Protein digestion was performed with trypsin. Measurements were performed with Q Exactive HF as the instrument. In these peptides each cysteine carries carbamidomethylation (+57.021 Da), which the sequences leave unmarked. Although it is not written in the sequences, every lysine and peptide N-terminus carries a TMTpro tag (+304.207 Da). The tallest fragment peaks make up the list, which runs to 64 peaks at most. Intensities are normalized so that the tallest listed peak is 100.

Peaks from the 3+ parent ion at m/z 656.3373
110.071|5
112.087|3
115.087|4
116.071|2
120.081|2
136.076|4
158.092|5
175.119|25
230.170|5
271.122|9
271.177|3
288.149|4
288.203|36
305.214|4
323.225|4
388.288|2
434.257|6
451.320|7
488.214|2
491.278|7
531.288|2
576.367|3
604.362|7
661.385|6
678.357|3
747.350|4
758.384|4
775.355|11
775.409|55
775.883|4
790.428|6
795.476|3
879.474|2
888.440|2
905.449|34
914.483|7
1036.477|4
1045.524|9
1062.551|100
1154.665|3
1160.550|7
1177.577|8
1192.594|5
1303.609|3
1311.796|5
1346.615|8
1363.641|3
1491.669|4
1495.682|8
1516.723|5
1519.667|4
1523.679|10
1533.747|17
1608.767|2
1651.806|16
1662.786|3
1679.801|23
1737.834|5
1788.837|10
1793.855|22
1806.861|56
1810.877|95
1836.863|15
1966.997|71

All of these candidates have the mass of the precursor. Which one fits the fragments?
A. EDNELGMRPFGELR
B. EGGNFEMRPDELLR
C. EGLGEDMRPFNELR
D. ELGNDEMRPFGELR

Candidate C. b and y ions that find a matching peak: 8 for A, 6 for B, 18 for C and 8 for D.

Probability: 0.99
Matched peaks: 112.087 -> imm(R-NH3) | 120.081 -> imm(F) | 158.092 -> y1-NH3+ | 175.119 -> y1+ | 271.177 -> y2-NH3+ | 288.149 -> int(MR) | 288.203 -> y2+ | 305.214 -> tag ion | 434.257 -> b1+ | 488.214 -> int(PFNE) | 491.278 -> b2+ | 531.288 -> y4+ | 576.367 -> a3+ | 604.362 -> b3+ | 661.385 -> b4+ | 678.357 -> y5+ | 758.384 -> y6-NH3+ | 775.409 -> y6+ | 775.883 -> b11++ | 790.428 -> b5+ | 888.440 -> b13-NH3++ | 905.449 -> b6+ | 914.483 -> y7-NH3+ | 1045.524 -> y8-NH3+ | 1062.551 -> y8+ | 1160.550 -> y9-NH3+ | 1177.577 -> y9+ | 1192.594 -> b8+ | 1346.615 -> y11-NH3+ | 1363.641 -> y11+ | 1516.723 -> y13-NH3+ | 1533.747 -> y13+ | 1651.806 -> a12+ | 1662.786 -> b12-NH3+ | 1679.801 -> b12+ | 1966.997 -> precursor+